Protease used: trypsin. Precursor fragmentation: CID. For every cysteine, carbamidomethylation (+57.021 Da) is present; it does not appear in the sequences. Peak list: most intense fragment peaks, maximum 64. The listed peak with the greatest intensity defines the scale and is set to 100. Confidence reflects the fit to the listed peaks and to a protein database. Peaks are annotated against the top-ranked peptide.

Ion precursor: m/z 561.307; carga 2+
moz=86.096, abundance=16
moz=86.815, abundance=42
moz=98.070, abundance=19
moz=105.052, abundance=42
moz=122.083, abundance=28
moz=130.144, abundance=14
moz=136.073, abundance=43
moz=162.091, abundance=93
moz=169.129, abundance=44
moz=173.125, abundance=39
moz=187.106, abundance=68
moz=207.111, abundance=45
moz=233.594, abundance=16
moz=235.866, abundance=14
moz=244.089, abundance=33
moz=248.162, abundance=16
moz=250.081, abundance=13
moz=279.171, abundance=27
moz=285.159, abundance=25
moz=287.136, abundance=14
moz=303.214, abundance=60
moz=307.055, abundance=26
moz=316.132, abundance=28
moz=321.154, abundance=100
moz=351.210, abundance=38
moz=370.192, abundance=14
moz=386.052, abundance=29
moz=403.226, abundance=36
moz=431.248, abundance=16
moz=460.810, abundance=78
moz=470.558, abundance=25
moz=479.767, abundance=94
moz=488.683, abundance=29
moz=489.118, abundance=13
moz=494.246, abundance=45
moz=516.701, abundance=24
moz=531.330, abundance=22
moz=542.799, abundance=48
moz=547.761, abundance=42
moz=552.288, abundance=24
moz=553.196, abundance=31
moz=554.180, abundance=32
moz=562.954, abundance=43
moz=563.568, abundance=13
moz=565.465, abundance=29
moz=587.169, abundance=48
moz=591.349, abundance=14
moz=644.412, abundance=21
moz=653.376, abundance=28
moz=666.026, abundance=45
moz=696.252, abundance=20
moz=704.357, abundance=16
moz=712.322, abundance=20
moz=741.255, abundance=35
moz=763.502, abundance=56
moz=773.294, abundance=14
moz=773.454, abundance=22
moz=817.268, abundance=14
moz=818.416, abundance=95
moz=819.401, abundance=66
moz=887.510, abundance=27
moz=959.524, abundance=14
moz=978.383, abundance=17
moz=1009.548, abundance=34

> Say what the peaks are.
y2 at 303.214 | y4 at 531.330 | y5 at 644.412 | y6 at 773.454 | y7 at 887.510 | y8^2 at 479.767 | b6 at 704.357 | b7 at 819.401 | a2 at 207.111 | a3 at 321.154 | precursor-H2O^2 at 552.288 | L/I immonium at 86.096 | Y immonium at 136.073

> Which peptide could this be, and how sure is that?
YANELLDRK (90%)

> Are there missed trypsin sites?
The enzyme failed to cut after R8, giving a count of 1.

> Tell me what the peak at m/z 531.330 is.
At m/z 531.330: y4, corresponding to the last 4 residues (LDRK), charge 1+.

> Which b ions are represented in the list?
b6 and b7.